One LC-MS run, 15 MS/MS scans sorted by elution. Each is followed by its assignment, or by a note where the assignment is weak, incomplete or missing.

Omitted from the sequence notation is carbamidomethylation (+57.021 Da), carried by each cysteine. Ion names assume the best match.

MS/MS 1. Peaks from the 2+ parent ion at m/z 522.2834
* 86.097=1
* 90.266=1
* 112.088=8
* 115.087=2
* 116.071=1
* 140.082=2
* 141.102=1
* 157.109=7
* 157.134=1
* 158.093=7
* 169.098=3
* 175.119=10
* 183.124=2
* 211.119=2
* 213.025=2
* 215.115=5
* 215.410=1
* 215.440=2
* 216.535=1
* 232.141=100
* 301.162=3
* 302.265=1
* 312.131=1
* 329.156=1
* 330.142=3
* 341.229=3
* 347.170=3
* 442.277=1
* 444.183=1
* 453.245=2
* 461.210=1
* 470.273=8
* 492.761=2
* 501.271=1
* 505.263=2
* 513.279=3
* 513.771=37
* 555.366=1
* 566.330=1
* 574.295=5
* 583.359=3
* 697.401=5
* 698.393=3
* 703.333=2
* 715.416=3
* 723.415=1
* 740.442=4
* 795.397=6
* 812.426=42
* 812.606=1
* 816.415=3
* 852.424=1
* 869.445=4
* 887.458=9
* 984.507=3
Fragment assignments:
- y2, 232.141
- b7, 812.426
- parent-NH3^2, 513.771
- y1, 175.119
- y8, 887.458
- b4, 470.273
- Imm-R-NH3, 112.088
- y1-NH3, 158.093
- y1-H2O, 157.109
- b7-NH3, 795.397
- b6, 697.401
- y5, 574.295
- y2-NH3, 215.115
- b8, 869.445
- y7, 816.415
- b5, 583.359
- parent-H2O^2, 513.279
- b3, 341.229
- y3-NH3, 330.142
- y3, 347.170
- b2-NH3, 211.119
- y6, 703.333
- b4-NH3, 453.245
- a4, 442.277
- y4, 461.210
- y3-H2O, 329.156
- Imm-L/I, 86.097
- b8-NH3, 852.424
- y4-NH3, 444.183
- b5-NH3, 566.330
Call: RAIELNN[Deamidated]GR [high, 99%]
PTMs: deamidation on N7; Precursor error: +0.3 ppm; Observed mass: 1042.552 Da

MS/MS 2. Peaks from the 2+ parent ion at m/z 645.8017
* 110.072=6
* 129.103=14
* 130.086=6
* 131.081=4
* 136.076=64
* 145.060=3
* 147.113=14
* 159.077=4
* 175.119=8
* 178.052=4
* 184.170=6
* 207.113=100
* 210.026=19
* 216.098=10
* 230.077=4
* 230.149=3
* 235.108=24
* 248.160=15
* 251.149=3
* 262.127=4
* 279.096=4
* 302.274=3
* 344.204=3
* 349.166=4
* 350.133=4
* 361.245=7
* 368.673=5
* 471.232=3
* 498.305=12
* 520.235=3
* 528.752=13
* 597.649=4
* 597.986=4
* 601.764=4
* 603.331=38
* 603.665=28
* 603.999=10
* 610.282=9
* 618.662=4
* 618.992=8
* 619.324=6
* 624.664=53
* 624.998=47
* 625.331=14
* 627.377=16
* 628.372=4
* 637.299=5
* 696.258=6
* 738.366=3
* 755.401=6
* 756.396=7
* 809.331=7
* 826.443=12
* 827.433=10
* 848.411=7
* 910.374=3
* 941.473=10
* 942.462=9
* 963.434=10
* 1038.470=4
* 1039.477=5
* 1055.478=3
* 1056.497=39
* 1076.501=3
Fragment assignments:
- a2, 207.113
- Imm-Y, 136.076
- y9, 1056.497
- b2, 235.108
- y2, 248.160
- y1, 147.113
- y1-H2O, 129.103
- y9^2, 528.752
- y4, 498.305
- y7, 826.443
- y8, 941.473
- y10^2, 610.282
- y3, 361.245
- y6, 755.401
- y1-NH3, 130.086
- Imm-H, 110.072
- y9-NH3, 1039.477
- b3, 350.133
- int YN[Deamidated], 279.096
- y10-NH3^2, 601.764
- y9-NH3^2, 520.235
- y2-H2O, 230.149
- int HL, 251.149
Call: AYN[Deamidated]DAQEHLTK [high, 98%]
PTMs: deamidation on N3; Precursor error: +0.0 ppm; From protein: Extrinsic protein in photosystem II (Esi_0099_0089, D8LUC2); Species: Ectocarpus siliculosus; Observed mass: 1289.589 Da

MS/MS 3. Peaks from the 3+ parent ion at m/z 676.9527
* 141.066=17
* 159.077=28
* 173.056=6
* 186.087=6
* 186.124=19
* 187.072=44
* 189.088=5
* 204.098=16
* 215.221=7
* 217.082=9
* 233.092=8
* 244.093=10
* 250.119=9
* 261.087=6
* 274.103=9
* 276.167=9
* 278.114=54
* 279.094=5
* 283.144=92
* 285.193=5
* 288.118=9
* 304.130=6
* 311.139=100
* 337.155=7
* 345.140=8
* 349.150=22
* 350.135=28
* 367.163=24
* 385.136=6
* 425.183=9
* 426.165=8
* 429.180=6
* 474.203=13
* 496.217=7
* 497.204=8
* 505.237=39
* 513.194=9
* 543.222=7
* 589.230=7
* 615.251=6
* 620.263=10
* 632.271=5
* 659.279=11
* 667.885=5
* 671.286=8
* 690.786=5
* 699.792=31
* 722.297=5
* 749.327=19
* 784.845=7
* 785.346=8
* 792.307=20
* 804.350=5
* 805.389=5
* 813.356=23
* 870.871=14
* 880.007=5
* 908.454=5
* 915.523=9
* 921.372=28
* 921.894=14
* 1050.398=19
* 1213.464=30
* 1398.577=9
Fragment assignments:
- b2, 187.072
- y5, 505.237
- y13^2, 699.792
- y11, 1213.464
- a2, 159.077
- y16^2, 813.356
- y8, 792.307
- y14^2, 749.327
- y10, 1050.398
- y17^2, 870.871
- y7-H2O, 659.279
- int DGA, 244.093
- y6, 620.263
- b3, 288.118
- y13, 1398.577
- b6-H2O, 513.194
- y2, 276.167
- int TDG, 274.103
- y15^2 13C, 785.346
- int TDGA, 345.140
- y12^2, 671.286
- y15^2, 784.845
- b4-H2O, 385.136
- int VGK, 285.193
- y13-H2O^2, 690.786
- y16-H2O^2, 804.350
Call: GETDGAVGKYEEDGDGGDRT as its M+1 isotope [high, 99%]
PTMs: none; From protein: High mobility group protein (HMG, D8LKV0); Species: Ectocarpus siliculosus; Observed mass: 2027.836 Da (M+1 peak)

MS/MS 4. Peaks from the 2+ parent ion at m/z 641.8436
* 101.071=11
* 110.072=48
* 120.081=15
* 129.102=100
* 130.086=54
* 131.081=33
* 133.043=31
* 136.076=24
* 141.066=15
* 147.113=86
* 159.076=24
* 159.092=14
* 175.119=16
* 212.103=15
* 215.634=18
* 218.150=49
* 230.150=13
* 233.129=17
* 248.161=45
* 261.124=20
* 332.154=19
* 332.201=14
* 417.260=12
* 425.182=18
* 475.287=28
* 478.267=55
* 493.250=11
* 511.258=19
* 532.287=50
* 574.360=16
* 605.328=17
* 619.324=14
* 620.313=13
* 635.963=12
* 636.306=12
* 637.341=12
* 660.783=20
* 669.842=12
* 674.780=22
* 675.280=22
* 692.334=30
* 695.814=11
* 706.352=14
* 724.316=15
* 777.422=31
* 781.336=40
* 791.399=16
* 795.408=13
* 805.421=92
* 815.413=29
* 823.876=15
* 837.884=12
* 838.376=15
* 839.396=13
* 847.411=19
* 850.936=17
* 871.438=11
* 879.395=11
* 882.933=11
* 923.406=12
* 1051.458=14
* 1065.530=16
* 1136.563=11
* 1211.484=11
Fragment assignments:
- y1-H2O, 129.102
- b7, 805.421
- y1, 147.113
- y4, 478.267
- y1-NH3, 130.086
- y2, 218.150
- a7, 777.422
- b6, 692.334
- Imm-Y, 136.076
- b9, 1065.530
- b10, 1136.563
Call: RYESGVIPYAK [medium, 65%]
Observed mass: 1281.673 Da

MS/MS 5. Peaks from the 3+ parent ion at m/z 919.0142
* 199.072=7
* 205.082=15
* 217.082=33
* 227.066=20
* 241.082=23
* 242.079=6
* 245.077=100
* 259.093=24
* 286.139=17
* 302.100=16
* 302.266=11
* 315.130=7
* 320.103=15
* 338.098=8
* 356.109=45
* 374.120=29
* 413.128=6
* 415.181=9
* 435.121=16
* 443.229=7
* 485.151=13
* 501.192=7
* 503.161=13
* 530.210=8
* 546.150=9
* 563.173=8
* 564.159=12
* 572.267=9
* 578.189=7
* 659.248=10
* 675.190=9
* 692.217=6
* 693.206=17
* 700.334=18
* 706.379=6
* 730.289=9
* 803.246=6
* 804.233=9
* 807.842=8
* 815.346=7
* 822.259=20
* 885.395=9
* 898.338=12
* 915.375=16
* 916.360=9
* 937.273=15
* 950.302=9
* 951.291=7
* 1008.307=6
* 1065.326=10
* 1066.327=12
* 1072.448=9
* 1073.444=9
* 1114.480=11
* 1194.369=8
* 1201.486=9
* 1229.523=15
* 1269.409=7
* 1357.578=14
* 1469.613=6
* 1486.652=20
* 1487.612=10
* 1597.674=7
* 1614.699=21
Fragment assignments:
- int EED-H2O, 356.109
- int EED, 374.120
- b17, 1614.699
- y7, 822.259
- b15, 1486.652
- b3, 286.139
- y3-H2O, 302.100
- b9, 915.375
- y3, 320.103
- b12, 1229.523
- y2, 205.082
- b14, 1357.578
- int EEDE, 503.161
- b9-NH3, 898.338
- b11, 1114.480
- b6, 659.248
- b7, 730.289
- b4, 415.181
- b17^2, 807.842
- b5, 530.210
- y11-H2O, 1194.369
- b17-NH3, 1597.674
- y12, 1269.409
- int EAN, 315.130
- y5, 578.189
- y8-H2O, 951.291
- b15-NH3, 1469.613
- y9-H2O, 1008.307
Call: GVEEDEANAKADGAEGAN[Deamidated]GM[Oxidation]DEEEDEG [fairly high, 90%]
PTMs: deamidation on N18 and oxidation on M20; Precursor error: +0.1 ppm; From protein: Sm protein F (SmF, D7FWG1); Species: Ectocarpus siliculosus; Observed mass: 2754.021 Da

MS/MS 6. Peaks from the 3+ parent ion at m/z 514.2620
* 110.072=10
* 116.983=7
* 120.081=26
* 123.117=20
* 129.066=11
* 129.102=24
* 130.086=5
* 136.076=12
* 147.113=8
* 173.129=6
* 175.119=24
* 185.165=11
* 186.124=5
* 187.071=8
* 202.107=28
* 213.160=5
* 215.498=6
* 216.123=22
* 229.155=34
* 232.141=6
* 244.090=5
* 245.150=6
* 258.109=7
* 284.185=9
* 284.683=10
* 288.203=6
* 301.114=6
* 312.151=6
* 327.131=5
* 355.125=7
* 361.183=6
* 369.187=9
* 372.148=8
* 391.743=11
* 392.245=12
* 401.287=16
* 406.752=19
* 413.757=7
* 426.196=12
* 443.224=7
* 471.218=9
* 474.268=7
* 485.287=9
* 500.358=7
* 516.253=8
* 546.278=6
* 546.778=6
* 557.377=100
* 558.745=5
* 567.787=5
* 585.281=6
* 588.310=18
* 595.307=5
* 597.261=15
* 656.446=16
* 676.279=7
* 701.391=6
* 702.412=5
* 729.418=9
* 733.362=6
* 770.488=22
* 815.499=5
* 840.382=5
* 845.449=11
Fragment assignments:
- y1, 175.119
- y5, 588.310
- b6, 597.261
- y8, 845.449
- Imm-H, 110.072
- y4, 474.268
- y2, 232.141
- y3, 361.183
- y6, 701.391
- b9, 840.382
Call: HSLSDGVGSLNLEGR [fairly high, 90%]
PTMs: none; Precursor error: +0.0 ppm; From protein: Adhesin domain-containing protein (Esi_0024_0144, D8LJ91); Species: Ectocarpus siliculosus; Observed mass: 1539.764 Da

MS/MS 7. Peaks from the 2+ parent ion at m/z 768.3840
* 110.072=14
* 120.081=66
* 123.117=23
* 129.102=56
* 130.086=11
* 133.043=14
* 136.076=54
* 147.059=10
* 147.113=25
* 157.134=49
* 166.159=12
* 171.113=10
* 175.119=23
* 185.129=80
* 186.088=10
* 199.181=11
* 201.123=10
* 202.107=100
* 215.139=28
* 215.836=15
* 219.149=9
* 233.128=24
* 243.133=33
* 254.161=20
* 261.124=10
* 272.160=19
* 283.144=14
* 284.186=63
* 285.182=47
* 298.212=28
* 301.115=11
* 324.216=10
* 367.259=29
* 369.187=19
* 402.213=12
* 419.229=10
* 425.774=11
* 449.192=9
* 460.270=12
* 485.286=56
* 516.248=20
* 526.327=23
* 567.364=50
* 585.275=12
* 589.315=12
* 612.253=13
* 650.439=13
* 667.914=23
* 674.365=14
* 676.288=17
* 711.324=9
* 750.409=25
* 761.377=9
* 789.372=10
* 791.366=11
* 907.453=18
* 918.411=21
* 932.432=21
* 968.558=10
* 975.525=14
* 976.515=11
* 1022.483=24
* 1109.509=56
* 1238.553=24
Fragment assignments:
- b2, 185.129
- Imm-F, 120.081
- y1-H2O, 129.102
- y10, 1109.509
- a2, 157.134
- b3, 298.212
- y1, 147.113
- y11, 1238.553
- y9, 1022.483
- y8, 907.453
- y5, 589.315
- y1-NH3, 130.086
Call: ALLESN[Deamidated]GNFEEAIK [high, 99%]
PTMs: deamidation on N6; Precursor error: +1.3 ppm; From protein: Multifunctional fusion protein (tsf, D1J791); Species: Ectocarpus siliculosus; Observed mass: 1534.753 Da

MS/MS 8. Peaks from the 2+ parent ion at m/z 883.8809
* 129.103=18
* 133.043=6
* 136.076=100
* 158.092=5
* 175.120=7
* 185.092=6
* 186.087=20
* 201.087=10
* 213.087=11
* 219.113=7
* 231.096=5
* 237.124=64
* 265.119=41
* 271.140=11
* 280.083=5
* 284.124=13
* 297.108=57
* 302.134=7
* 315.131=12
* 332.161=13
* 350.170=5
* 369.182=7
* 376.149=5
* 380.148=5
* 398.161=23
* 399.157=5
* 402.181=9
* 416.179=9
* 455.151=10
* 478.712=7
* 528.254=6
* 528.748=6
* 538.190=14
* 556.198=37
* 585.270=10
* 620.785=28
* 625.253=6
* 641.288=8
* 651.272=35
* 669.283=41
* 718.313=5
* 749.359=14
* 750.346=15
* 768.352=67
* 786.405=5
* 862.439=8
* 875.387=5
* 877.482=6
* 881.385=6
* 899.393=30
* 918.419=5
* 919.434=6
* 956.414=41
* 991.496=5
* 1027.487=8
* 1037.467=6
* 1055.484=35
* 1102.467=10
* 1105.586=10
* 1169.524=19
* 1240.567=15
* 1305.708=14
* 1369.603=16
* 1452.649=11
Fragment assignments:
- Imm-Y, 136.076
- b7, 768.352
- int TY-CO, 237.124
- y2, 297.108
- b6, 669.283
- b9, 956.414
- int TY, 265.119
- b5, 556.198
- b6-H2O, 651.272
- b10, 1055.484
- b8, 899.393
- b12^2, 620.785
- y3, 398.161
- int NA, 186.087
- b11, 1169.524
- b13, 1369.603
- b12, 1240.567
- b7-H2O, 750.346
- b5-H2O, 538.190
- int AET-H2O, 284.124
- int NAE, 315.131
- b14-H2O, 1452.649
- int ET-H2O, 213.087
- int GVN, 271.140
- b4, 455.151
- b11^2, 585.270
- int AE, 201.087
- int NAET, 416.179
- int MGVN, 402.181
- a6, 641.288
- a10, 1027.487
- b9^2, 478.712
- int AET, 302.134
- b8-H2O, 881.385
- b10-H2O, 1037.467
- y3-H2O, 380.148
- int NA-CO, 158.092
- int ET, 231.096
Call: DDSHTIVMGVNAETYD [high, 99%]
PTMs: none; Precursor error: +0.4 ppm; From protein: Glyceraldehyde-3-phosphate dehydrogenase (GAP, D7FSU9); Species: Ectocarpus siliculosus; Observed mass: 1765.747 Da

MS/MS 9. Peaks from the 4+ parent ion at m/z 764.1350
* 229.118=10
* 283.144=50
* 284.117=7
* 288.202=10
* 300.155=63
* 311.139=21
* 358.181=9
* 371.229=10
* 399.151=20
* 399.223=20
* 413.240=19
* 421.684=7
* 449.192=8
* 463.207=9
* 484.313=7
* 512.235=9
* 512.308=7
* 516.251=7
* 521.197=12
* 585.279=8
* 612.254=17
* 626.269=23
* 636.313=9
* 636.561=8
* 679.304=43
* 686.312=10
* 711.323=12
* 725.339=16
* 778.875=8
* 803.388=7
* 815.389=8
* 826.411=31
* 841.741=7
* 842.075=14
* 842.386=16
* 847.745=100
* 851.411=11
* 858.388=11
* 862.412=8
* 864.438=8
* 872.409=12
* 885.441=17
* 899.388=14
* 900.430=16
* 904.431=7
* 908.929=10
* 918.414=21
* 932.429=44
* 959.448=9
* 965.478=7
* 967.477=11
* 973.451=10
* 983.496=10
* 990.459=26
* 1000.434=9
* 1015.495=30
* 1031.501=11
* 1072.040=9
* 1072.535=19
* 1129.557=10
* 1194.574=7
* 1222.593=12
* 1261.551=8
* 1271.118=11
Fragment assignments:
- y22^3, 847.745
- b3, 300.155
- y8, 1015.495
- int PGED, 399.151
- b4, 399.223
- y9, 1072.535
- int AEVL, 413.240
- y23^3, 885.441
- y21^2, 1222.593
- y22^2, 1271.118
- y2, 288.202
- a4, 371.229
- y19^2, 1129.557
- y18^2, 1072.040
- int PGEDI, 512.235
- y9^3, 358.181
- y21^3, 815.389
- b5, 512.308
- a5, 484.313
Call: VAEVLPGEDITEDEIKELGDKM[Oxidation]HAELR as its M+1 isotope [fairly high, 90%]
PTMs: oxidation on M22; From protein: DEP domain-containing protein (Esi_0120_0001, D7FIE7); Species: Ectocarpus siliculosus; Observed mass: 3052.511 Da (M+1 peak)

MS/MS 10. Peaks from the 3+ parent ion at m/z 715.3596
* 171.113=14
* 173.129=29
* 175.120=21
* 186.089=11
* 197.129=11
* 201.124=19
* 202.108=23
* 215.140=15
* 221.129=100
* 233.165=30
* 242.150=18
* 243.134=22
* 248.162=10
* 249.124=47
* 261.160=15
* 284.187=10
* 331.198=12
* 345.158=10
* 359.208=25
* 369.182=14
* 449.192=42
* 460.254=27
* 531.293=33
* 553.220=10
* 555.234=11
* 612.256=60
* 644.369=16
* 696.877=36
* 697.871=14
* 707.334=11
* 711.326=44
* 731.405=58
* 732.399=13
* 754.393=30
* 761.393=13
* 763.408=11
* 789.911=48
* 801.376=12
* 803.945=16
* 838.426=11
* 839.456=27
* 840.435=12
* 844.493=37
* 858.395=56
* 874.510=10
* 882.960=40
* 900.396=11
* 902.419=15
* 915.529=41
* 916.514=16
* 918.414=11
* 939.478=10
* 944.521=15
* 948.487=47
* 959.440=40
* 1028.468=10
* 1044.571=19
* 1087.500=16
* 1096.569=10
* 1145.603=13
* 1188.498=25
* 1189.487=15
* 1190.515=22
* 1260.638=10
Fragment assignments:
- a2, 221.129
- y15^2, 789.911
- y18^2, 948.487
- b2, 249.124
- b4-H2O, 449.192
- y17^2, 882.960
- y13^2, 696.877
- y14^2, 754.393
- y16^2, 839.456
- y8, 838.426
- y18-H2O^2, 939.478
- y2, 248.162
Call: TFMSVAN[Deamidated]GIDRLPFATSSTK [fairly high, 90%]
PTMs: deamidation on N7; Precursor error: -2.3 ppm; From protein: Protein disulfide-isomerase (Pdi3, D7FM90); Species: Ectocarpus siliculosus; Observed mass: 2143.057 Da

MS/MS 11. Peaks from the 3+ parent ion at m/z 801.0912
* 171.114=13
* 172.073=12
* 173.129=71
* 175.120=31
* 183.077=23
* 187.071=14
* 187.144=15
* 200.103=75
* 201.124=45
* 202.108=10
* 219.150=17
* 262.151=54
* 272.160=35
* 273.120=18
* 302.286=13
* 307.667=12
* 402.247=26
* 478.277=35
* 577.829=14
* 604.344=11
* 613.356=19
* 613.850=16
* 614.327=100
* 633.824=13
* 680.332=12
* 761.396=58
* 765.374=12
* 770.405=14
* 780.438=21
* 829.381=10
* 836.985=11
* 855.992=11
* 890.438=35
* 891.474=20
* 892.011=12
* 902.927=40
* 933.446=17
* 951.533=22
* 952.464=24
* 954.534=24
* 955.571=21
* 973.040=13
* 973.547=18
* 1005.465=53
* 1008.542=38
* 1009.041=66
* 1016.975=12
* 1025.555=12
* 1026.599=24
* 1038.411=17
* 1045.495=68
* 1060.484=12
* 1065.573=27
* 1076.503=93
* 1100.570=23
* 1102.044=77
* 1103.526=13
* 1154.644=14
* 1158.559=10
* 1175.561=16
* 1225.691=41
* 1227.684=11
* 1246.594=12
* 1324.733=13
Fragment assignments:
- y5, 614.327
- y9, 1076.503
- int AQ, 200.103
- a2, 173.129
- y6, 761.396
- y8, 1005.465
- b2, 201.124
- b12, 1225.691
- y7, 890.438
- b9^2, 478.277
- b3, 272.160
- y1, 175.120
- y3, 402.247
- b10, 1026.599
- y20^2, 1100.570
- b9, 955.571
- b12^2, 613.356
- y10, 1175.561
- b11^2, 577.829
- int AD, 187.071
- b11, 1154.644
- int AV, 171.114
- y11, 1246.594
- y5^2, 307.667
- b12-H2O^2, 604.344
- y10-NH3, 1158.559
Call: SIALTIRAEAQAVADEFPDQVR as its M+1 isotope [high, 99%]
PTMs: none; From protein: Uncharacterized protein (Esi_0103_0021, D8LCE7); Species: Ectocarpus siliculosus; Observed mass: 2400.252 Da (M+1 peak)

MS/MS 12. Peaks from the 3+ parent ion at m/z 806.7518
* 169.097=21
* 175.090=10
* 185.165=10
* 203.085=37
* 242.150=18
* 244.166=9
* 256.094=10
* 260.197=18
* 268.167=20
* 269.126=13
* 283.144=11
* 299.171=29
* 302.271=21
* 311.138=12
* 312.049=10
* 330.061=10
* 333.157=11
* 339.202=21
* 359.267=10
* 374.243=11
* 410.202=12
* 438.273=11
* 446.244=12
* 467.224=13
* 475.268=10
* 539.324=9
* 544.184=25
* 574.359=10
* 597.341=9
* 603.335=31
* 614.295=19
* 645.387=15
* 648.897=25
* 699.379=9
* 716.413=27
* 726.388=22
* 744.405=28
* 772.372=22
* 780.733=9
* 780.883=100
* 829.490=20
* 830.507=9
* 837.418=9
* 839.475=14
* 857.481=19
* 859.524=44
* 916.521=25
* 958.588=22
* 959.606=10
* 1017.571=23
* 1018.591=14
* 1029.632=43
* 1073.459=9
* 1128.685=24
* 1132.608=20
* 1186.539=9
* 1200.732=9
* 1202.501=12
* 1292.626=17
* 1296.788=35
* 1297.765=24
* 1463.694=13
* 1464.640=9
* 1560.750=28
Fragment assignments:
- y14^2, 780.883
- y5, 603.335
- b3, 299.171
- y14, 1560.750
- b8, 744.405
- y6, 716.413
- int PGNCD, 544.184
- y8, 916.521
- y9, 1017.571
- b8-H2O, 726.388
- y14-NH3^2, 772.372
- y10, 1132.608
- int IPG, 268.167
- y7, 829.490
- b9, 857.481
- y2, 260.197
- b2, 242.150
- y11, 1292.626
- b9-H2O, 839.475
- y13, 1463.694
- int PGN, 269.126
- int GAGF, 333.157
- y3, 359.267
- y15^2, 837.418
- b7, 597.341
- y6-NH3, 699.379
Call: IQGIGAGFIPGNCDTSLIDEVLK as its M+1 isotope [high, 99%]
PTMs: only the fixed ones; From protein: Cysteine synthase (CYS, D7G5F6); Species: Ectocarpus siliculosus; Observed mass: 2417.234 Da (M+1 peak)

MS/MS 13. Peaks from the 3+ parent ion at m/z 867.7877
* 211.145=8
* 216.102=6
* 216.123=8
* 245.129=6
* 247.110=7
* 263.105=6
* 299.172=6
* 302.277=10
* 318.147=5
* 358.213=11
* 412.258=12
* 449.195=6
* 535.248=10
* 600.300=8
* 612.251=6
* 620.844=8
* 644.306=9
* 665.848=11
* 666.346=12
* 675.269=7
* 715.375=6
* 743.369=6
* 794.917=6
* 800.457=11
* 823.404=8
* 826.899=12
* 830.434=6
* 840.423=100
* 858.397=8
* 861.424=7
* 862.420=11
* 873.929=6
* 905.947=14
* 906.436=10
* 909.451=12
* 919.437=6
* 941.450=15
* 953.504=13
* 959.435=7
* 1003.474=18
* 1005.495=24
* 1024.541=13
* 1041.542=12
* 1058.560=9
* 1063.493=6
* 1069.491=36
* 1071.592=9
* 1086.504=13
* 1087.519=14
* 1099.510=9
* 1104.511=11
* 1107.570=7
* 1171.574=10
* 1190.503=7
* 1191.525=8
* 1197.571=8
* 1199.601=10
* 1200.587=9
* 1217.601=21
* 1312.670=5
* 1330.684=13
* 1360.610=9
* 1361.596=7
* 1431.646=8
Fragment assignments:
- b11, 1217.601
- b9, 1003.474
- b10-H2O, 1086.504
- y8, 953.504
- b12, 1330.684
- y9, 1024.541
- b4, 412.258
- b10, 1104.511
- b11-H2O, 1199.601
- y10, 1171.574
- y5, 644.306
- b11-NH3, 1200.587
- y7-NH3, 823.404
- y6, 743.369
- int GLQ, 299.172
- int VM[Oxidation]A, 318.147
- b12-H2O, 1312.670
Call: IGLQPSDEYTLLVM[Oxidation]AIPVGNYYK as its M+1 isotope [high, 99%]
PTMs: oxidation on M14; From protein: Branched chain amino acid aminotransferase (BCAT1, D8LT73); Species: Ectocarpus siliculosus; Observed mass: 2600.341 Da (M+1 peak)

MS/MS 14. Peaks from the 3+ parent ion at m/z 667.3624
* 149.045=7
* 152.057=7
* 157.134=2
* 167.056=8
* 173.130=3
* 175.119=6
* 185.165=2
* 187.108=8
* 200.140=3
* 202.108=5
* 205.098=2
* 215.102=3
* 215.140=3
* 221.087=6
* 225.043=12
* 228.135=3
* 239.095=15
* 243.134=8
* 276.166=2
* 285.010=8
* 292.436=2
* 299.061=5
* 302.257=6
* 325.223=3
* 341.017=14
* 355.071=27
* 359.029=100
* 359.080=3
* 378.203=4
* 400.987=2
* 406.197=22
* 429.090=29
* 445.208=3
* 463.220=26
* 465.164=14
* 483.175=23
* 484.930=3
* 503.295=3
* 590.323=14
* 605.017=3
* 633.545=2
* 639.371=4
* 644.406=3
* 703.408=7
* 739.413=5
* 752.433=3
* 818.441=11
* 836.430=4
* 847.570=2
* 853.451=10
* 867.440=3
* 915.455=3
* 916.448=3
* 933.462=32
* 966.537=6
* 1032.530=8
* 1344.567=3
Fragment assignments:
- y8, 933.462
- y5, 590.323
- y7, 818.441
- b7, 853.451
- y9, 1032.530
- a2, 187.108
- y6, 703.408
- y1, 175.119
- b8, 966.537
- b6, 739.413
- b7-NH3, 836.430
- y8-H2O, 915.455
- b2, 215.102
- y4, 503.295
- int VKP, 325.223
- y2, 276.166
Call: DVKPWLNLVDDLSNLTR as its M+2 isotope [high, 99%]
PTMs: none; From protein: Mx2, Mx-like dynamin-related GTPase (Mx2, D8LCF6); Species: Ectocarpus siliculosus; Observed mass: 1999.065 Da (M+2 peak)

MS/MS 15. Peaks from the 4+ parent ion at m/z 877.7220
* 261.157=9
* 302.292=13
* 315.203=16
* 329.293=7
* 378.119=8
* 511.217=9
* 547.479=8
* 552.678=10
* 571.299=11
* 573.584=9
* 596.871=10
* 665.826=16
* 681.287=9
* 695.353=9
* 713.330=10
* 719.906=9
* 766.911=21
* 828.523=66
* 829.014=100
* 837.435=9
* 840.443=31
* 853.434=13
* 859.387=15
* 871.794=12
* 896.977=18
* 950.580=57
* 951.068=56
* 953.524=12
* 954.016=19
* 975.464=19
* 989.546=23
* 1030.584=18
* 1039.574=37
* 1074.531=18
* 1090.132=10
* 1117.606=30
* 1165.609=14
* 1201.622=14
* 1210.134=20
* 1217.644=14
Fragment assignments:
- y19^2, 1039.574
- y15^2, 840.443
- y21^2, 1117.606
- y14^2, 766.911
- b9, 975.464
- y16^2, 896.977
- b10, 1074.531
- b24-H2O^2, 1217.644
- y17^2, 953.524
- b2, 261.157
Call: FIGNPNNAFVAQGVTALLFGGLHLAKYDQFVGK as its M+1 isotope [fairly high, 90%]
PTMs: none; From protein: Uncharacterized protein (Esi_0010_0114, D8LC15); Species: Ectocarpus siliculosus; Observed mass: 3506.859 Da (M+1 peak)

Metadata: The analysed material came from Ectocarpus siliculosus. Conditions of this sample: strain: Ec32; material: histones from isolated nuclei; extract: acid-extracted histones, SDS-PAGE gel band, protease digest. Proteins were proteolysed with trypsin. The spectra come from Q Exactive HF-X, and fragmentation was by HCD.